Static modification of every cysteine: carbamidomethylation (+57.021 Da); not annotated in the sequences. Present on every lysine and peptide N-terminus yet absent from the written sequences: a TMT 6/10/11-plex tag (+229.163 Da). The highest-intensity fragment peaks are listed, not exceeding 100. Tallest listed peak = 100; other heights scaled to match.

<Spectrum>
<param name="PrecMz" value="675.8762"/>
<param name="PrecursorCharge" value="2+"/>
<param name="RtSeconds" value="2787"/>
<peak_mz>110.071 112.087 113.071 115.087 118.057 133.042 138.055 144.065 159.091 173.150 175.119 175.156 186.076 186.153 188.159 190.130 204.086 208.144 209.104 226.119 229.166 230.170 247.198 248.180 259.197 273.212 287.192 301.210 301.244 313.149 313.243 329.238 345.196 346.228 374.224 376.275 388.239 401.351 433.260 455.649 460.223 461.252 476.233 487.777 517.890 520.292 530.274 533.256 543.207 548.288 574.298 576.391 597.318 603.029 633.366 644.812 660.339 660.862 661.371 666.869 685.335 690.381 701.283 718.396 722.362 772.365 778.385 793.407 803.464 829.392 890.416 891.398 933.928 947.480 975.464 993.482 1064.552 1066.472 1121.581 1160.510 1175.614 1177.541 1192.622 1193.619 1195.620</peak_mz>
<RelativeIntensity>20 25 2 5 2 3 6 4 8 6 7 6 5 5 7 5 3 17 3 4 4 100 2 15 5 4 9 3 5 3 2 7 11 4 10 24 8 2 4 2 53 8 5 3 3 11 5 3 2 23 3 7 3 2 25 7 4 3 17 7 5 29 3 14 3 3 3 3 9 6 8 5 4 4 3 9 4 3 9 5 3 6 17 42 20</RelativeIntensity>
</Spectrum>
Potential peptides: {"GSSSLGPCK": "99%"}
Elemental formula: C51[13C]8H101N13[15N]2O18S | Calculated monoisotopic mass: 1349.7379 Da | Bond coverage: 7 of 8 | From protein: Complement component 8, alpha polypeptide (C8A, Q2KIH5) | Protein positions: 397-405 | Neutral mass: 1349.738 Da
Explained peaks:
133.042 → imm C(cam)
230.170 → cleaved tag
259.197 → a1
287.192 → b1
346.228 → a2
374.224 → b2
376.275 → y1
433.260 → a3
461.252 → b3
520.292 → a4
530.274 → b4-H2O
548.288 → b4
661.371 → b5
666.869 → precursor-H2O^2
690.381 → y4
718.396 → b6
803.464 → y5
1064.552 → y8

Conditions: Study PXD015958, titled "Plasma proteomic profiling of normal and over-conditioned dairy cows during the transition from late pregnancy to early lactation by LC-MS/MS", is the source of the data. The sample derives from Bos taurus. Sample conditions: strain: Holstein; material: blood plasma. Digestion of the proteins employed trypsin. MS/MS acquired on Q Exactive Plus.